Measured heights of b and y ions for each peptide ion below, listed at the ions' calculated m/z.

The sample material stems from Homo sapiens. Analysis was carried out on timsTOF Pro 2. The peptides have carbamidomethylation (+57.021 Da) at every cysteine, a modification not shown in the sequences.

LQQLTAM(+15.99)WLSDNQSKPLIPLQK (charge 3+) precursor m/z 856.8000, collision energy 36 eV
242.150	28	b2
485.308	100	y4
633.382	71	y11(2+)
655.377	78	b6
808.529	61	y7
883.994	15	y15(2+)
957.511	62	y16(2+)
1043.554	70	y18(2+)

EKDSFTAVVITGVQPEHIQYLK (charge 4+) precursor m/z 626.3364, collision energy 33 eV
258.145	43	b2
260.197	41	y2
551.319	26	y4
578.311	53	y9(2+)
656.356	41	y11(2+)
664.403	40	y5
706.880	100	y12(2+)
708.320	23	b6
763.422	64	y13(2+)
779.357	29	b7
801.462	20	y6
812.956	48	y14(2+)
878.425	43	b8
977.494	79	b9
1027.557	23	y8
1155.616	21	y9

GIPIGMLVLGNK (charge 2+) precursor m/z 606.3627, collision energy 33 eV
268.166	69	b3
318.177	100	y3
431.261	93	y4
530.330	72	y5
643.414	41	y6
774.454	41	y7
831.476	100	y8
944.560	45	y9
1041.613	52	y10

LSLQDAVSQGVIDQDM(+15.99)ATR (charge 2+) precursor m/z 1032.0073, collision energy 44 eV
442.266	94	b4
628.330	31	b6
727.398	61	b7
737.325	48	y6
852.352	100	y7
965.436	45	y8
1064.504	49	y9
1098.579	33	b11
1121.526	49	y10
1249.584	40	y11
1326.690	69	b13
1506.722	28	y14

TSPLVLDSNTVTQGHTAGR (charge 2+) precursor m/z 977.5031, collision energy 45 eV
303.178	42	y3
404.225	56	y4
498.292	100	b5
541.284	54	y5
598.306	29	y6
726.403	33	b7
813.435	36	b8
1228.603	4	y12
1343.630	36	y13
1456.714	26	y14

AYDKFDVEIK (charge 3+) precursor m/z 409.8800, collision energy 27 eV
389.239	100	y3
478.230	70	b4
488.308	44	y4
497.266	88	y8(2+)
578.798	67	y9(2+)
603.335	9	y5
625.298	18	b5
750.403	67	y6
993.525	77	y8

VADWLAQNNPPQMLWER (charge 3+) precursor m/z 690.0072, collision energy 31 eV
286.140	45	b3
304.162	57	y2
472.219	37	b4
480.242	70	y7(2+)
490.241	60	y3
528.768	100	y8(2+)
585.303	59	b5
585.790	59	y9(2+)
603.325	57	y4
642.811	58	y10(2+)
656.340	43	b6
734.365	31	y5
742.359	12	y12(2+)
784.399	27	b7
862.424	26	y6
891.941	55	y14(2+)
898.442	34	b8
959.477	29	y7
1012.485	43	b9
1056.530	54	y8
1284.615	15	y10

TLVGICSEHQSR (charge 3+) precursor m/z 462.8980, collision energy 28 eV
372.175	38	y6(2+)
390.210	74	y3
452.191	100	y7(2+)
499.242	54	b9(2+)
508.733	59	y8(2+)
527.268	48	y4
537.243	63	y9(2+)
586.777	54	y10(2+)
644.344	41	b6
656.311	49	y5
743.343	27	y6
903.374	31	y7
1016.458	45	y8
1073.479	12	y9

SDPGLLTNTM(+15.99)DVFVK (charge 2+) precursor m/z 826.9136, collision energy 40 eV
357.140	100	b4
393.250	54	y3
470.225	37	b5
492.318	38	y4
583.309	30	b6
607.345	29	y5
684.356	23	b7
754.380	37	y6
798.399	3	b8
855.428	29	y7
899.447	26	b9
969.471	27	y8
1070.519	54	y9
1183.603	26	y10
1296.687	19	y11

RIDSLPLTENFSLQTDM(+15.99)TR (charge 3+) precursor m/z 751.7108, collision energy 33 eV
538.229	94	y4
570.306	100	b10(2+)
585.336	38	b5
729.830	55	y12(2+)
767.335	51	y6
795.472	60	b7
834.898	94	y14(2+)
896.520	83	b8
967.451	85	y8
1025.563	43	b9
1139.605	44	b10

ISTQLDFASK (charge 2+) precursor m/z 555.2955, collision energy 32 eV
305.182	54	y3
430.230	43	b4
452.250	73	y4
543.314	47	b5
567.277	89	y5
658.341	52	b6
680.361	92	y6
808.420	94	y7
876.446	28	b8
909.468	57	y8
963.478	50	b9
996.500	100	y9